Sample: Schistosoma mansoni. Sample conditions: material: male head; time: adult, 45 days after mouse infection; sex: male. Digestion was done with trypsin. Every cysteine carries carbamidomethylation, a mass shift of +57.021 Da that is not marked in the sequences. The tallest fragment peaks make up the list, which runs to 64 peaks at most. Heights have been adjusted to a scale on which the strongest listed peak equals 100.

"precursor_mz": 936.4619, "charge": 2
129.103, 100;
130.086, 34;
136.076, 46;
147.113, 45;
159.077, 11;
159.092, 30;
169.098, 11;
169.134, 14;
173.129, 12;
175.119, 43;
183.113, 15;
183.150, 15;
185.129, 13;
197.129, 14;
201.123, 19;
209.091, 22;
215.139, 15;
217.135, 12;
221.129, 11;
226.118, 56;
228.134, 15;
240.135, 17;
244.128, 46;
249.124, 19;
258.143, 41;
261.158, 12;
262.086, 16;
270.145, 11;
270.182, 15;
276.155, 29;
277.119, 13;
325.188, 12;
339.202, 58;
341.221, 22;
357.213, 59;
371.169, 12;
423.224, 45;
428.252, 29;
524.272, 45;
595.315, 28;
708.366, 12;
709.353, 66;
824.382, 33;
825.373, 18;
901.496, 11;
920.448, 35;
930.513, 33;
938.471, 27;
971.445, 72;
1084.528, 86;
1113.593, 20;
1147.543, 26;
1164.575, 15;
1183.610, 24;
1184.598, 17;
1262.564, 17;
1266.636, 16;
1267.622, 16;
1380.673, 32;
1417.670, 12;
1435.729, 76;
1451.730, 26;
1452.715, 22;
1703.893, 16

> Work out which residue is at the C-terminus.
That is lysine (K).

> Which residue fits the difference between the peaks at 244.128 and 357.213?
The residue matching the gap of 113.085 is leucine or isoleucine (L/I), residue mass 113.084.

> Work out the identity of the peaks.
* 147.113 = y1 +K
* 276.155 = y2 +E
* 423.224 = y3 +F
* 524.272 = y4 +T
* 595.315 = y5 +A
* 709.353 = y6 +N
* 824.382 = y7 +D
* 971.445 = y8 +F
* 1084.528 = y9 +L
* 1183.610 = y10 +V
* 244.128 = b2 +DK
* 357.213 = b3 +L
* 428.252 = b4 +A
* 901.496 = b8
* 129.103 = y1-H2O
* 130.086 = y1-NH3
* 258.143 = y2-H2O
* 1266.636 = y11-CH4SO
* 1380.673 = y12-CH4SO
* 226.118 = b2-H2O
* 339.202 = b3-H2O
* 185.129 = int LA
* 221.129 = int TF-CO
* 249.124 = int TF
* 261.158 = int LF
* 262.086 = int NM(ox)
* 277.119 = int FE

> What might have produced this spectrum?
DKLANM(ox)VLFDNATFEK
Estimated probability: 99%
Next best: none